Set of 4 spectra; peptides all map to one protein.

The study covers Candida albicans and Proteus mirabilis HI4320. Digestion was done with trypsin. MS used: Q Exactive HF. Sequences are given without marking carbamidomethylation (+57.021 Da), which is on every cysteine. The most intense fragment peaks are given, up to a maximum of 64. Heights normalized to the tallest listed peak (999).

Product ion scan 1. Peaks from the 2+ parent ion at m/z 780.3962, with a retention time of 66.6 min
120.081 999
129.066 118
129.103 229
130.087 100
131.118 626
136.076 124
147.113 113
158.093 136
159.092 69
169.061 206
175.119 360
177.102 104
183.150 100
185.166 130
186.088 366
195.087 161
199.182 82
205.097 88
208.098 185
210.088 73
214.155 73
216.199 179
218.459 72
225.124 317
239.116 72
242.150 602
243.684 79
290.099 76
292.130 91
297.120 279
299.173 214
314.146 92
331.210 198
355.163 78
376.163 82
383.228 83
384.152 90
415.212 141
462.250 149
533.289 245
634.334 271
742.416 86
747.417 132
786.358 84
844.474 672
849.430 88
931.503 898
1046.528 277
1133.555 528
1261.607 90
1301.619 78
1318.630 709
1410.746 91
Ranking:
- IQGQSDSPLTAMGVR - almost certain
Peak assignments: y1 +R (175.119), y3 +GV (331.210), y4 +M (462.250), y5 +A (533.289), y6 +T (634.334), y7 +L (747.417), y8 +P (844.474), y9 +S (931.503), y10 +D (1046.528), y11 +S (1133.555), y12 +Q (1261.607), y13 +G (1318.630), b2 +IQ (242.150), b3 +G (299.173), y1-NH3 (158.093), y13-NH3 (1301.619), b2-NH3 (225.124), a2 (214.155), int(QG) (186.088), int(SDS) (290.099), int(QGQ) (314.146), int(PLTA) (383.228)

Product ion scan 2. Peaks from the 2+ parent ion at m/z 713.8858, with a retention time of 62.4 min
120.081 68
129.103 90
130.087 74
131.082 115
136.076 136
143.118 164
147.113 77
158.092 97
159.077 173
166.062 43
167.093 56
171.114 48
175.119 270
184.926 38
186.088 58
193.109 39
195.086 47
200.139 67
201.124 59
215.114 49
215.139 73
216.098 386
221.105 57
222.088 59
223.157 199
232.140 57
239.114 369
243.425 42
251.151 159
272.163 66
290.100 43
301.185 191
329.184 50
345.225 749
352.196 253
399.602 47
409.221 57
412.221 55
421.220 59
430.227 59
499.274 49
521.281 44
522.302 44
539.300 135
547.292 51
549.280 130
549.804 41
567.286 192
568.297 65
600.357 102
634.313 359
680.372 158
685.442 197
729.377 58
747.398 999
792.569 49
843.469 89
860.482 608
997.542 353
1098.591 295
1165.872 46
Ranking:
- SAGITHIISSDLGR - almost certain
Peak assignments: y1 +R (175.119), y2 +G (232.140), y3 +L (345.225), y6 +SSD (634.313), y7 +I (747.398), y8 +I (860.482), y9 +H (997.542), y9++ (499.274), y10 +T (1098.591), y10++ (549.804), b2 +SA (159.077), b3 +G (216.098), b4 +I (329.184), b5 +T (430.227), b6 +H (567.286), b7 +I (680.372), y1-NH3 (158.092), y2-NH3 (215.114), b5-H2O (412.221), b6-H2O (549.280), a2 (131.082), a4 (301.185), int(GI-CO) (143.118), int(GI) (171.114), int(IS) (201.124), int(IT) (215.139), int(TH-H2O) (221.105), int(HI-CO) (223.157), int(TH) (239.114), int(HI) (251.151), int(SSD) (290.100), int(ITH) (352.196), int(GITH) (409.221)

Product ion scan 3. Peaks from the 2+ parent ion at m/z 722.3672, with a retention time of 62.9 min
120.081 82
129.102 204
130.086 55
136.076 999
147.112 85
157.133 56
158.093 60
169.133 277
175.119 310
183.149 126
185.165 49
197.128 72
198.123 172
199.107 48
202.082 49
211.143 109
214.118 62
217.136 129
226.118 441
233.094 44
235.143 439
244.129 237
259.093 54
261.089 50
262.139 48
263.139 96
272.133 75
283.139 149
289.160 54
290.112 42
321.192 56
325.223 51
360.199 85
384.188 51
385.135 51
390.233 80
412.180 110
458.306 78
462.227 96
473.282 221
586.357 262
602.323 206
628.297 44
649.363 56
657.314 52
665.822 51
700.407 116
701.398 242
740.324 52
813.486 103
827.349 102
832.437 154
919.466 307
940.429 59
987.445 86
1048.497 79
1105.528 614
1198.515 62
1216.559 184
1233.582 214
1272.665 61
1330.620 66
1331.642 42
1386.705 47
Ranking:
- IPQGESMVELANR - almost certain
Peak assignments: y1 +R (175.119), y2 +N (289.160), y3 +A (360.199), y4 +L (473.282), y5 +E (602.323), y6 +V (701.398), y7 +M (832.437), y8 +S (919.466), y9 +E (1048.497), y10 +G (1105.528), y11 +Q (1233.582), y12++ +P (665.822), b2 +IP (211.143), y1-NH3 (158.093), y2-NH3 (272.133), y11-NH3 (1216.559), y12-NH3++ (657.314), b3-H2O (321.192), a2 (183.149), int(PQG) (283.139), int(PQGE) (412.180)
Likely also present: LMEEISYDASER/2 at m/z 721.83, with y4 (462.227), y7 (827.349), y8 (940.429), y10 (1198.515)

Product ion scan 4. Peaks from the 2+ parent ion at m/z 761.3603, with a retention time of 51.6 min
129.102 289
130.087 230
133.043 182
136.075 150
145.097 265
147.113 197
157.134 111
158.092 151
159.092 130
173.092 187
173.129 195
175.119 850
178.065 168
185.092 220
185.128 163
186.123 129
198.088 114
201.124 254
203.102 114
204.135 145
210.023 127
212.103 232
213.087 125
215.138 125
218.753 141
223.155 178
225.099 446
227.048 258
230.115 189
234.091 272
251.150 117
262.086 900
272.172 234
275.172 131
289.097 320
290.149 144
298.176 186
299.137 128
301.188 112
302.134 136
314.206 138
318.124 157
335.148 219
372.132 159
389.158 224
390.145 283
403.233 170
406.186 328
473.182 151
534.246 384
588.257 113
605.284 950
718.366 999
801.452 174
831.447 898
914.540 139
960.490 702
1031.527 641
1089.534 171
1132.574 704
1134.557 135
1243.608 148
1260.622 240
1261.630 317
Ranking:
- TCQTAEIIAQACR - almost certain
Peak assignments: y1 +R (175.119), y2 +C (335.148), y3 +A (406.186), y4 +Q (534.246), y5 +A (605.284), y6 +I (718.366), y7 +I (831.447), y8 +E (960.490), y9 +A (1031.527), y10 +T (1132.574), y11 +Q (1260.622), b2 +TC (262.086), b3 +Q (390.145), y1-NH3 (158.092), y2-NH3 (318.124), y3-NH3 (389.158), y5-NH3 (588.257), y11-NH3 (1243.608), b3-H2O (372.132), b4-H2O (473.182), a2 (234.091), int(TA-CO) (145.097), int(IA-CO) (157.134), int(TA) (173.092), int(IA) (185.128), int(QT-H2O) (212.103), int(QT) (230.115), int(CQ) (289.097), int(TAE) (302.134), imm(C(cam)) (133.043), y11 M+1 (1261.630)

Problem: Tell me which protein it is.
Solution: Probable phosphoglycerate mutase GpmB (gpmB, B4EY52, Proteus mirabilis).

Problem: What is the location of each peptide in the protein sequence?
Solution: IQGQSDSPLTAMGVR (20-34), SAGITHIISSDLGR (45-58), TCQTAEIIAQACR (59-71), IPQGESMVELANR (116-128).

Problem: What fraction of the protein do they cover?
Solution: The covered part amounts to 55 of 215 residues (26%).